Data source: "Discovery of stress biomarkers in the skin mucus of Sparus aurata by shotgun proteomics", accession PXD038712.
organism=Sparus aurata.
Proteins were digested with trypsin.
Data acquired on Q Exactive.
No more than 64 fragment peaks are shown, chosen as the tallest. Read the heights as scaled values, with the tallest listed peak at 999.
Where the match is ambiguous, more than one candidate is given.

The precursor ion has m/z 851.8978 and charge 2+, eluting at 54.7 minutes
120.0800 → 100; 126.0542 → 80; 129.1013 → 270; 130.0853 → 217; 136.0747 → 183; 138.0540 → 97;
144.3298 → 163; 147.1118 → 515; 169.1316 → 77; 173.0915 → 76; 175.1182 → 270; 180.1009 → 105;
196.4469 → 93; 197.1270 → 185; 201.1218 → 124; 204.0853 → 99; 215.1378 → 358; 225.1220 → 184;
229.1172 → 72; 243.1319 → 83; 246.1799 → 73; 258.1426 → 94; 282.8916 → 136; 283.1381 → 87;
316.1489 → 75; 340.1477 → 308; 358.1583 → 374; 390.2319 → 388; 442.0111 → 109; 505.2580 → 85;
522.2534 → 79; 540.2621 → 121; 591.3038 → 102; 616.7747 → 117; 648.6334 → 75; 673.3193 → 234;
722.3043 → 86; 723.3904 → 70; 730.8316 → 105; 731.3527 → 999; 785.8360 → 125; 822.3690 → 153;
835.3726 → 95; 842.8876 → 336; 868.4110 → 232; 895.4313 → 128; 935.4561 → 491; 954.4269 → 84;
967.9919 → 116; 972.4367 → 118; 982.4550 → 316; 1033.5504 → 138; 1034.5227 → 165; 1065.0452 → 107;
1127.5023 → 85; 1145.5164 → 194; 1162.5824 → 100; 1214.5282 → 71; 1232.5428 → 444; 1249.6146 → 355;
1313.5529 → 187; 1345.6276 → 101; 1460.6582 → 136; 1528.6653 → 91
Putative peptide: ELDLSYNHPEDSGVK
Probability: 99%
Other possibilities: none found
Modified residues: none | Chemical formula: C73H111N19O28 | Mass error: -2.1 ppm | Share of listed intensity explained: 64% | Bond coverage: 11 of 14 | Order not shown by the fragments: E1-L2, P9-E10, S12-G13
Ion assignments:
  129.1013 y1-H2O+
  130.0853 y1-NH3+
  136.0747 Imm-Y
  147.1118 y1+
  201.1218 int. LS
  215.1378 a2+
  225.1220 b2-H2O+
  229.1172 int. LD
  243.1319 b2+
  246.1799 y2+
  316.1489 int. DLS
  340.1477 b3-H2O+
  358.1583 b3+
  390.2319 y4+
  505.2580 y5+
  540.2621 b5-H2O+
  616.7747 y11++
  673.3193 y12++
  730.8316 y13++
  731.3527 y7+
  835.3726 b7+
  842.8876 precursor-H2O++
  868.4110 y8+
  954.4269 b8-H2O+
  972.4367 b8+
  982.4550 y9+
  1127.5023 y10-H2O+
  1145.5164 y10+
  1214.5282 y11-H2O+
  1232.5428 y11+
  1313.5529 b11+
  1345.6276 y12+
  1460.6582 y13+